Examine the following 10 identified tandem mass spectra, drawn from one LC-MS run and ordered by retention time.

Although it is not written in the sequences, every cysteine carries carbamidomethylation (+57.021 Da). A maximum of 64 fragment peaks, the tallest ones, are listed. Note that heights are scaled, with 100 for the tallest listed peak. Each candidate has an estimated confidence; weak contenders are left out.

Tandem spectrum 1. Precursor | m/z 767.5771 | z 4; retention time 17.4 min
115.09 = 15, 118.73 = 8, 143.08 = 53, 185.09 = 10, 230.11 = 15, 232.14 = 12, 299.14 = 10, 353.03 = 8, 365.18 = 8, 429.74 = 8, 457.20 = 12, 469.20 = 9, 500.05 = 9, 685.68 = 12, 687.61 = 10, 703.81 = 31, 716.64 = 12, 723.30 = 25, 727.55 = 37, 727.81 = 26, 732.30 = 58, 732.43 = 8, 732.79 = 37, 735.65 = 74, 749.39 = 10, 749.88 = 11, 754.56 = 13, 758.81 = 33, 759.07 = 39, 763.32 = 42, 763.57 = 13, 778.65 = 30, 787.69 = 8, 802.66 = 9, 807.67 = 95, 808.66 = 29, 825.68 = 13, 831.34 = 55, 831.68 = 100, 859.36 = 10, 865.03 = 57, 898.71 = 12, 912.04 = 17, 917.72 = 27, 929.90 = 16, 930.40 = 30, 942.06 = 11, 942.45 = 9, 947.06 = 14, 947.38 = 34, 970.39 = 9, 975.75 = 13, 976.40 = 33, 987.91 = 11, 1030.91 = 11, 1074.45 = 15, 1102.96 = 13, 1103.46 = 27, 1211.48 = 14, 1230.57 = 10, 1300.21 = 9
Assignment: AASSGTTASEGSSDGSGNHNEGSTGREGTGEGR
Conf.: 90%
Elemental formula: C114H183N43O57
Calculated mass: 3066.2743 Da
Error: +1.6 ppm
Protein: Trinucleotide repeat-containing gene 6C protein (TNRC6C, Q9HCJ0)
Protein positions: 598-630
Annotated peaks:
mz,ion
115.09,a2
143.08,b2
230.11,b3
232.14,y2
299.14,b4-H2O
457.20,b6-H2O
687.61,y21(3+)
703.81,y14(2+)
716.64,y22(3+)
735.65,y23(3+)
763.32,precursor-NH3(4+)
763.57,precursor-NH3(4+) M+1
778.65,y24(3+)
807.67,y25(3+)
831.34,b19(2+)
865.03,y27(3+)
898.71,y28(3+)
917.72,y29(3+)
929.90,y19(2+)
930.40,y19(2+) M+1
975.75,y31(3+)
1074.45,y22(2+)
1102.96,y23(2+)
1103.46,y23(2+) M+1

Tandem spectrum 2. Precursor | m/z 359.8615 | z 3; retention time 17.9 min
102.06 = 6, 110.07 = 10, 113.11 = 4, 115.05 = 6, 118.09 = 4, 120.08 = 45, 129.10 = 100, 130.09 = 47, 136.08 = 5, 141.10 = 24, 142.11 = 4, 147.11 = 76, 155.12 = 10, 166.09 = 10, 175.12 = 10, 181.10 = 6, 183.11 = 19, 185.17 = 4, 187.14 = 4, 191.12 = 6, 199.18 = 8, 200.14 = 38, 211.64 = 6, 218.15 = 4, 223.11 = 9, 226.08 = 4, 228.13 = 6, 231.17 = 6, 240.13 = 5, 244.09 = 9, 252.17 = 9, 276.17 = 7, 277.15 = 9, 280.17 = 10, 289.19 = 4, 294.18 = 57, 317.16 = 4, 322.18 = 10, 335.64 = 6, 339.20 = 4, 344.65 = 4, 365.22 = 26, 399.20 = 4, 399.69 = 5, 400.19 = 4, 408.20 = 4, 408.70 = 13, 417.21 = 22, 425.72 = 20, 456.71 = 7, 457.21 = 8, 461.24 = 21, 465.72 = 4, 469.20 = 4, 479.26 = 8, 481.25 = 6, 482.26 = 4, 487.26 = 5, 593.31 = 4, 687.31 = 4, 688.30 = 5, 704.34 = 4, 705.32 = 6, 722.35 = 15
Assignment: NIKENNAFK
Conf.: 99%
Elemental formula: C47H76N14O15
Calculated mass: 1076.5615 Da
Error: +1.1 ppm
Protein: Xaa-Pro aminopeptidase 3 (XPNPEP3, Q9NQH7)
Protein positions: 404-412
Annotated peaks:
mz,ion
102.06,imm(E)
120.08,imm(F)
129.10,y1-H2O
130.09,y1-NH3
147.11,y1
183.11,y3(2+)
200.14,a2
226.08,int(EN-H2O)
228.13,b2
240.13,y4(2+)
244.09,int(EN)
276.17,y2-H2O
277.15,y2-NH3
294.18,y2
339.20,b3-NH3
365.22,y3
417.21,y7-NH3(2+)
425.72,y7(2+)
479.26,y4
482.26,y8(2+)
593.31,y5
704.34,y6-H2O
705.32,y6-NH3
722.35,y6

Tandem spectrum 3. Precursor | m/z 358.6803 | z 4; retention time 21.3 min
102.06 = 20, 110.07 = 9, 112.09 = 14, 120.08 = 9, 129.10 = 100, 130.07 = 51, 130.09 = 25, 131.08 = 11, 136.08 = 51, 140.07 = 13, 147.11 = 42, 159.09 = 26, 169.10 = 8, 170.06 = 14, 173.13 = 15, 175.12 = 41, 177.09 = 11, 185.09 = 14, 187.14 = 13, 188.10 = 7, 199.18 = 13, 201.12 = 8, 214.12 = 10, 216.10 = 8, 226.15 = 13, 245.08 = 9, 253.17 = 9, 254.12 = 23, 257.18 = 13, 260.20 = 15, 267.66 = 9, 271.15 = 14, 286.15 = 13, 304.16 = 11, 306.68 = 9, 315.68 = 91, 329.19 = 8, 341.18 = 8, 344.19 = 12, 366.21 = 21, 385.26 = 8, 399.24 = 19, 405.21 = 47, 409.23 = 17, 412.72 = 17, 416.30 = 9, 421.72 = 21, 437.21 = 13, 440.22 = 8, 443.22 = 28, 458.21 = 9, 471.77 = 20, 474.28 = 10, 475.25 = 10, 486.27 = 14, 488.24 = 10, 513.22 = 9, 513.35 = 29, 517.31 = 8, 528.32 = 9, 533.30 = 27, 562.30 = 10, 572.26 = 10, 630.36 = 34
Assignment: NRWDETPKTER
Conf.: 99%
Elemental formula: C60H94N20O21
Calculated mass: 1430.6902 Da
Error: +1.3 ppm
Protein: Splicing factor 3B subunit 1 (SF3B1, O75533)
Protein positions: 291-301
Annotated peaks:
mz,ion
102.06,imm(E)
112.09,imm(R-NH3)
159.09,imm(W)
175.12,y1
254.12,b2-NH3
271.15,b2
286.15,y2-H2O
304.16,y2
306.68,y5-H2O(2+)
315.68,y5(2+)
366.21,y6(2+)
405.21,y3
421.72,y7-H2O(2+)
458.21,int(RWD)
488.24,y8(2+)
533.30,y4
572.26,b4
630.36,y5

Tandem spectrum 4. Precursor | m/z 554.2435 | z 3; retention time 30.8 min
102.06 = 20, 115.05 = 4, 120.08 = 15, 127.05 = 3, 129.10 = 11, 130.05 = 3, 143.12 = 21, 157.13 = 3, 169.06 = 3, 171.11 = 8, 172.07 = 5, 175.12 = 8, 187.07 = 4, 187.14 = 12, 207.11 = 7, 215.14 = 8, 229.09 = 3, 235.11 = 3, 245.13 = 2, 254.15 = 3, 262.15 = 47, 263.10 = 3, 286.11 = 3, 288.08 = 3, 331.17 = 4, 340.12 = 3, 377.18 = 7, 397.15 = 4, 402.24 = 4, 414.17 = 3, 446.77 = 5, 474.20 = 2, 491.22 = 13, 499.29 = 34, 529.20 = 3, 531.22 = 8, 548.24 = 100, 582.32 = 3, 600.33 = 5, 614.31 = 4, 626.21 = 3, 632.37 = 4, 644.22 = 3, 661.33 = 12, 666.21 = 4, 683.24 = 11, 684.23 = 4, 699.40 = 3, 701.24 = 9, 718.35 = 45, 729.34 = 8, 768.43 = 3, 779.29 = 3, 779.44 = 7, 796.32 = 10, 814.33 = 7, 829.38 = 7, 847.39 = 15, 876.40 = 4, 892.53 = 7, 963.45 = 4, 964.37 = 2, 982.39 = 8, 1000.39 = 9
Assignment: GGGGGQDN(deam)GLEGLGNDSR
Conf.: 99%
Elemental formula: C63H101N23O30
Calculated mass: 1659.7085 Da
Error: +0.1 ppm
Protein: U1 small nuclear ribonucleoprotein 70 kDa (SNRNP70, P08621)
Protein positions: 394-411
Annotated peaks:
mz,ion
102.06,imm(E)
115.05,b2
143.12,int(GL-CO)
169.06,int(EG-H2O)
171.11,int(GL)
172.07,b3
175.12,y1
187.07,int(EG)
229.09,b4
245.13,y2-NH3
262.15,y2
286.11,b5
288.08,int(DN(deam)G)
331.17,y6(2+)
377.18,y3
397.15,b6-NH3
414.17,b6
474.20,y4-NH3
491.22,y4
529.20,b7
531.22,y5-NH3
548.24,y5
626.21,b8-H2O
661.33,y6
683.24,b9-H2O
684.23,b9-NH3
718.35,y7
796.32,b10-H2O
814.33,b10
829.38,y8-H2O
847.39,y8
982.39,b12-H2O
1000.39,b12

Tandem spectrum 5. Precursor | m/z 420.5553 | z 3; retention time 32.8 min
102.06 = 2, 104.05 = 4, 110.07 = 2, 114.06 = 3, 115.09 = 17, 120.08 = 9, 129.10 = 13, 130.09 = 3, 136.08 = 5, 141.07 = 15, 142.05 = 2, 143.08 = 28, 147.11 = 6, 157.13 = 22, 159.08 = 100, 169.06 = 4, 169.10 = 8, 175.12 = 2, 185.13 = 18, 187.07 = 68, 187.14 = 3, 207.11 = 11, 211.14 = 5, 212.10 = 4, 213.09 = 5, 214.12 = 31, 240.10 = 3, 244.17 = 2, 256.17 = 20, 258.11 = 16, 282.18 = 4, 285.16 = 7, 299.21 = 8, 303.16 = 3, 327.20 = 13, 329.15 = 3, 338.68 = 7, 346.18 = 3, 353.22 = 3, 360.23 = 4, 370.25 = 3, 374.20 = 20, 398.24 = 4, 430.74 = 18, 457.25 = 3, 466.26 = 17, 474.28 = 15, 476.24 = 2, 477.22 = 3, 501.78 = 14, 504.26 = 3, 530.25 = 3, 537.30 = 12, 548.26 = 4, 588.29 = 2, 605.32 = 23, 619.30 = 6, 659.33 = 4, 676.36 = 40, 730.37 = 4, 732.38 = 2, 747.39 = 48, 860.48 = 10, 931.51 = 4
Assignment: DAAAALAAMNGRK
Conf.: 99%
Elemental formula: C51H90N18O17S
Calculated mass: 1258.6452 Da
Error: -0.9 ppm
Protein: Nucleolysin TIAR (TIAL1, Q01085)
Protein positions: 60-72
Annotated peaks:
mz,ion
104.05,imm(M)
115.09,int(AA-CO)
129.10,y1-H2O
130.09,y1-NH3
143.08,int(AA)
147.11,y1
157.13,int(AL-CO)
159.08,a2
169.06,b2-H2O
185.13,int(AL)
187.07,b2
214.12,int(AAA)
240.10,b3-H2O
256.17,int(AAL)
258.11,b3
285.16,int(AAAA)
303.16,y5(2+)
327.20,int(AAAL)
329.15,b4
338.68,y6(2+)
360.23,y3
374.20,y7(2+)
430.74,y8(2+)
457.25,y4-NH3
466.26,y9(2+)
474.28,y4
501.78,y10(2+)
537.30,y11(2+)
588.29,y5-NH3
605.32,y5
659.33,y6-NH3
676.36,y6
730.37,y7-NH3
747.39,y7
860.48,y8
931.51,y9

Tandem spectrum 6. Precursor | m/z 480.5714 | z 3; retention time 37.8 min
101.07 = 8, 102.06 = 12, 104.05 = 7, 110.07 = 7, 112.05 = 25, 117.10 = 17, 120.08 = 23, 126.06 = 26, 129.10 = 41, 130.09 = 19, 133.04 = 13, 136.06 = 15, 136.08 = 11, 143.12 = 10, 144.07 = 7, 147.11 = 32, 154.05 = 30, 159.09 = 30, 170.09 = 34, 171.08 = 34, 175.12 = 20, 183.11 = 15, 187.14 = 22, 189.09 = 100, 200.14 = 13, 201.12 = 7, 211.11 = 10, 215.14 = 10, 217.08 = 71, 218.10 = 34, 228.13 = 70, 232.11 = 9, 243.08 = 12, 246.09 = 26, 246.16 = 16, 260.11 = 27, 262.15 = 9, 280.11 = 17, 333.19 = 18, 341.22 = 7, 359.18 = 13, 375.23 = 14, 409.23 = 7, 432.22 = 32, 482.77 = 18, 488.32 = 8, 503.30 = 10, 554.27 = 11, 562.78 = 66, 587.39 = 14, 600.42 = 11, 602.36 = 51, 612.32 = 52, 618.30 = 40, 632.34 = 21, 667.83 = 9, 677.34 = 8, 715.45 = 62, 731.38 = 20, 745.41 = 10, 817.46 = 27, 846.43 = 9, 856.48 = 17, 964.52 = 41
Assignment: SEVCFGKEGLWK
Conf.: 99%
Elemental formula: C65H98N16O19S
Calculated mass: 1438.6915 Da
Error: +0.6 ppm
Protein: Guanine nucleotide-binding protein-like 3 (GNL3, Q9BVP2)
Protein positions: 231-242
Annotated peaks:
mz,ion
102.06,imm(E)
120.08,imm(F)
129.10,y1-H2O
130.09,y1-NH3
133.04,imm(C(cam))
147.11,y1
159.09,imm(W)
189.09,a2
217.08,b2
333.19,y2
409.23,y7(2+)
482.77,y8(2+)
503.30,y4
562.78,y9(2+)
612.32,y10(2+)
632.34,y5
667.83,y11-H2O(2+)
817.46,y7
964.52,y8

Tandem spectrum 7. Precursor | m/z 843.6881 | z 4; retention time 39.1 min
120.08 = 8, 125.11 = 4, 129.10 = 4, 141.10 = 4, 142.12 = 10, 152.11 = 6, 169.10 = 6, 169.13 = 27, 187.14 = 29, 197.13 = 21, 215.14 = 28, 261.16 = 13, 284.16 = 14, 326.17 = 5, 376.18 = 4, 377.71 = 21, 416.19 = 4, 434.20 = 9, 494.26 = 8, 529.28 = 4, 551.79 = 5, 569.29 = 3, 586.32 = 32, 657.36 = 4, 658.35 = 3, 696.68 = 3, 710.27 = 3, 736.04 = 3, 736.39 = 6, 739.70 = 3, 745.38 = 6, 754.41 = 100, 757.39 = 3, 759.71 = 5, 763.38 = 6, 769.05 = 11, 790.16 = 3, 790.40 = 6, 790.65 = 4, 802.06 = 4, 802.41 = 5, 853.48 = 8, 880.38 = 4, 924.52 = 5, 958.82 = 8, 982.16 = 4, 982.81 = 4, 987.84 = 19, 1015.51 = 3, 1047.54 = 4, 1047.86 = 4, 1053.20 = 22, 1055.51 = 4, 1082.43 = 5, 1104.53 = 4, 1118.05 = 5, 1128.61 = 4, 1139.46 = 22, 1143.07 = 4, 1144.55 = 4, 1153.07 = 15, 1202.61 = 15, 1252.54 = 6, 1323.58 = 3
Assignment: LTPVSPVQHQGATVNNTNKQEGFAVPAPLDNK
Conf.: 90%
Elemental formula: C147H235N43O48
Calculated mass: 3370.7270 Da
Error: -1.1 ppm
Protein: DNA-binding protein RFX7 (RFX7, Q2KHR2)
Protein positions: 1121-1152
Annotated peaks:
mz,ion
120.08,imm(F)
129.10,y1-H2O
141.10,int(PA-CO)
169.10,int(PA)
187.14,a2
197.13,b2-H2O
215.14,b2
261.16,y2
284.16,int(PVS)
326.17,int(PLD)
376.18,y3
377.71,y7(2+)
494.26,int(PAPLD)
569.29,y5-NH3
586.32,y5
657.36,y6
754.41,y7
790.16,y30(4+)
853.48,y8
924.52,y9
958.82,y27(3+)
987.84,y28(3+)
1053.20,y30(3+)
1128.61,y11
1143.07,y22(2+)

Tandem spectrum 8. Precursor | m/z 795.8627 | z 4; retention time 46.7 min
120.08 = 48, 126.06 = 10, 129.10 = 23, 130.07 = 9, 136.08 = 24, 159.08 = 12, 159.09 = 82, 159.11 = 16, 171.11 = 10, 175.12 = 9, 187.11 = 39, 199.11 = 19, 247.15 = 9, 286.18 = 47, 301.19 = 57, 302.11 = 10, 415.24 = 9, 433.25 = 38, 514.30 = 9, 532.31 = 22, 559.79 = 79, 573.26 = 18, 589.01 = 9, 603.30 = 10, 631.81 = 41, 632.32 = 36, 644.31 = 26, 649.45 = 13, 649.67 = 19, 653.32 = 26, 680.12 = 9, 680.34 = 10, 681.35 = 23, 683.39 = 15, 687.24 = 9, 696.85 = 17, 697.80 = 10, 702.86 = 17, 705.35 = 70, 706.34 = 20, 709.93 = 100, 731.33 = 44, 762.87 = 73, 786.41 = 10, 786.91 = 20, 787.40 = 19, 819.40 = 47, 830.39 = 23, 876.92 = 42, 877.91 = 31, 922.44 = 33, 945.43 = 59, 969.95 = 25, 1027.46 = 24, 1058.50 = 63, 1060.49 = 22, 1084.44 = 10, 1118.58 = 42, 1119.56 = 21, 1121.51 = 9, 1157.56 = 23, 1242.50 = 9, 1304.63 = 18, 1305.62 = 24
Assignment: GTPTSFSSSSSTDWDLDFGSPVGNQGQHPGK
Conf.: 90%
Elemental formula: C136H198N38O51
Calculated mass: 3179.4068 Da
Error: +4.7 ppm
Protein: Protein KRBA1 (KRBA1, A5PL33)
Protein positions: 461-491
Annotated peaks:
mz,ion
120.08,imm(F)
129.10,y1-H2O
159.08,b2
159.09,imm(W)
171.11,int(TP-CO)
187.11,y2-NH3
199.11,int(TP)
301.19,y3
302.11,int(DW)
559.79,y11(2+)
573.26,b6-H2O
603.30,y12(2+)
631.81,y13(2+)
696.85,y14-NH3(2+)
705.35,y14(2+)
762.87,y15(2+)
819.40,y16(2+)
876.92,y17(2+)
922.44,y9
969.95,y18(2+)
1027.46,y19(2+)
1118.58,y11
1121.51,y21(2+)
1242.50,b13

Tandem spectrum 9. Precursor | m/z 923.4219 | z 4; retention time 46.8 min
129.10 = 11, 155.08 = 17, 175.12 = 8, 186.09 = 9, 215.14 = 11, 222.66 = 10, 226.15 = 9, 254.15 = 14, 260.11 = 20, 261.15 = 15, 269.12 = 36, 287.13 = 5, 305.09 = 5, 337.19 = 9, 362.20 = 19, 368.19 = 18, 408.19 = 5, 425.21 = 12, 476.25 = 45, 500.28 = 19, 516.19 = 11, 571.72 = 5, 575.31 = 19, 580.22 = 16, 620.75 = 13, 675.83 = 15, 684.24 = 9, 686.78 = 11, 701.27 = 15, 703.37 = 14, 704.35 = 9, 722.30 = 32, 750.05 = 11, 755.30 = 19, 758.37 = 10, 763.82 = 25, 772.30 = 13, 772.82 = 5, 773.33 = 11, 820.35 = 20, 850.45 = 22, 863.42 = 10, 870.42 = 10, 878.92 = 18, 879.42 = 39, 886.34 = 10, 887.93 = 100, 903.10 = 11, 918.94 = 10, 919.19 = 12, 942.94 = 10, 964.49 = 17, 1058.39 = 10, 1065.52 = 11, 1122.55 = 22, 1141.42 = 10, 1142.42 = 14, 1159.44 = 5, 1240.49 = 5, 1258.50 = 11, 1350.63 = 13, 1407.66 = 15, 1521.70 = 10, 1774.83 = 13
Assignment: CSGPNGQANGDTVNATLMQPGVNGPMGTNFQVNTNK
Conf.: 99%
Elemental formula: C150H240N48O55S3
Calculated mass: 3689.6621 Da
Error: -1.0 ppm
Protein: Trinucleotide repeat-containing gene 6A protein (TNRC6A, Q8NDV7)
Protein positions: 534-569
Annotated peaks:
mz,ion
129.10,y1-H2O
155.08,int(GP)
186.09,int(GQ)
215.14,int(TL)
254.15,int(PGV)
260.11,int(MQ)
261.15,y2
269.12,int(GPN)
287.13,int(NAT)
305.09,b3
362.20,y3
368.19,int(PGVN)
425.21,int(PGVNG)
476.25,y4
516.19,b5
575.31,y5
675.83,y12(2+)
684.24,b7-NH3
701.27,b7
703.37,y6
704.35,y13(2+)
772.30,b8
850.45,y7
878.92,y17-H2O(2+)
879.42,y17-NH3(2+)
886.34,b9
887.93,y17(2+)
942.94,y18-H2O(2+)
964.49,y8
1058.39,b11
1065.52,y9
1122.55,y10
1141.42,b12-H2O
1142.42,b12-NH3
1159.44,b12
1240.49,b13-H2O
1258.50,b13
1350.63,y12
1407.66,y13
1521.70,y14
1774.83,y17

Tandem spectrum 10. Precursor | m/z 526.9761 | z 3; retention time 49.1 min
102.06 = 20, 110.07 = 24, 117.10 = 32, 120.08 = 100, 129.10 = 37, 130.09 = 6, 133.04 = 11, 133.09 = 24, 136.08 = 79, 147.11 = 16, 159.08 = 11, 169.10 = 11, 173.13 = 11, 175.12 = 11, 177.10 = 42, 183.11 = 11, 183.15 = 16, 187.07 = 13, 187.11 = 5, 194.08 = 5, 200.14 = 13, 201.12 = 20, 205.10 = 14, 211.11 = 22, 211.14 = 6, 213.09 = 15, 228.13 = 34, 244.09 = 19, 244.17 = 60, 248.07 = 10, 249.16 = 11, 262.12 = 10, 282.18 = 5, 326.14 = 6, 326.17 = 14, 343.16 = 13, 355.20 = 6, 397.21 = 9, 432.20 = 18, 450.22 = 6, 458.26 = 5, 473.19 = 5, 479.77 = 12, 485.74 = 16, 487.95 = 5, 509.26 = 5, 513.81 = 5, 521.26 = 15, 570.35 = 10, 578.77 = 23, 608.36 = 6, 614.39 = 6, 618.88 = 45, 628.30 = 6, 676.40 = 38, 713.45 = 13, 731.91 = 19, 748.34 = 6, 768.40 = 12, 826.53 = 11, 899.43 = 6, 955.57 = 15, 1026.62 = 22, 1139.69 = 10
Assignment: VQDPLAELVKIEPK
Conf.: 99%
Elemental formula: C72H123N17O22
Calculated mass: 1577.9029 Da
Error: +2.3 ppm
Protein: S1 RNA-binding domain-containing protein 1 (SRBD1, Q8N5C6)
Protein positions: 662-675
Annotated peaks:
mz,ion
102.06,imm(E)
129.10,y1-H2O
130.09,y1-NH3
147.11,y1
187.11,y3(2+)
200.14,a2
211.11,b2-NH3
228.13,b2
244.17,y2
282.18,int(PLA)
326.14,b3-NH3
326.17,int(DPL)
343.16,b3
355.20,y3-H2O
513.81,y9(2+)
570.35,y10(2+)
614.39,y5
618.88,y11(2+)
676.40,y12(2+)
713.45,y6
731.91,y13-NH3(2+)
826.53,y7
955.57,y8
1026.62,y9
1139.69,y10

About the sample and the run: Organism of origin: Homo sapiens. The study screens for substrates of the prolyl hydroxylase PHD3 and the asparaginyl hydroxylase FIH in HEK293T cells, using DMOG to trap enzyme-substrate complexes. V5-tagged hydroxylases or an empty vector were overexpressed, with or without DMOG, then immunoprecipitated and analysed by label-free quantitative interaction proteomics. Cleavage enzyme: trypsin. MS2 fragmentation method: HCD.